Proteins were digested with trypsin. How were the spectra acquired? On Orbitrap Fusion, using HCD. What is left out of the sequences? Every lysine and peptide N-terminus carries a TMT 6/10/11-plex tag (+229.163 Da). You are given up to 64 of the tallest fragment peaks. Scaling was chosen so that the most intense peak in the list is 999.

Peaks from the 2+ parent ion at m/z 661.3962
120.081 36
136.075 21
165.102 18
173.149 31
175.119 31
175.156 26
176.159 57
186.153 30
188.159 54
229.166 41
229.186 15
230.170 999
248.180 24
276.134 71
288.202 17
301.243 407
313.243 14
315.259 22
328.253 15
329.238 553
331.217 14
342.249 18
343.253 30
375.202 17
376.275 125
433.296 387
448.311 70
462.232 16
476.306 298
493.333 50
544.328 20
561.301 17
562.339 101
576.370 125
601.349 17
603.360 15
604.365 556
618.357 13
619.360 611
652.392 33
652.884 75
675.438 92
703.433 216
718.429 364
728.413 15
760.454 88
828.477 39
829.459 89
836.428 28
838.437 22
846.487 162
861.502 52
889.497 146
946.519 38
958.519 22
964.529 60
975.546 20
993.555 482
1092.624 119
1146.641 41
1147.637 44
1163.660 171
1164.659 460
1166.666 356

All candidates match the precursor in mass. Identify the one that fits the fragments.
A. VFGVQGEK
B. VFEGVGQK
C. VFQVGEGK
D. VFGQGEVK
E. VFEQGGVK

Answer: C (VFQVGEGK). Totals of matched b and y ions: 8 for A, 6 for B, 14 for C, 6 for D and 6 for E.

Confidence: 99%
Explained peaks: 120.081 [F immonium]; 230.170 [tag ion]; 276.134 [FQ internal]; 301.243 [a1]; 329.238 [b1]; 375.202 [FQV internal]; 376.275 [y1]; 433.296 [y2]; 448.311 [a2]; 476.306 [b2]; 544.328 [y3-H2O]; 562.339 [y3]; 576.370 [a3]; 601.349 [y4-H2O]; 604.365 [b3]; 619.360 [y4]; 652.392 [precursor-H2O(2+)]; 652.884 [precursor-NH3(2+)]; 675.438 [a4]; 703.433 [b4]; 718.429 [y5]; 760.454 [b5]; 828.477 [y6-H2O]; 829.459 [y6-NH3]; 846.487 [y6]; 861.502 [a6]; 889.497 [b6]; 946.519 [b7]; 975.546 [y7-H2O]; 993.555 [y7]